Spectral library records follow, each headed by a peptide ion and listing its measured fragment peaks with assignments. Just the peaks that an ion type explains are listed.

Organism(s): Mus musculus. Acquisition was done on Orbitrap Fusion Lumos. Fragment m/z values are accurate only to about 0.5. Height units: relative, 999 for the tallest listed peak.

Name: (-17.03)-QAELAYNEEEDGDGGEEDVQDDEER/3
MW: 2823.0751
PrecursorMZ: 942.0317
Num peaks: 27
136.1 549 imm Y
155.1 329 a2
157.1 234 y1-18
175.2 543 y1
183.1 230 b2
284.2 200 a3
304.2 386 y2
312.1 804 b3
407.2 312 b4-18
425.2 999 b4
426.1 303 b4 13C
433.3 579 y3
496.3 599 b5
548.3 568 y4
663.3 652 y5
773.4 264 b7
775.4 324 y14(2+)
791.3 892 y6
792.4 243 y6 13C
890.5 706 y7
891.3 282 y7 13C
902.5 199 b8
988.5 210 y8-17
1005.4 503 y8
1006.4 325 y8 13C
1026.6 579 y18(2+)
1134.6 420 y9
Probability correct: 0.99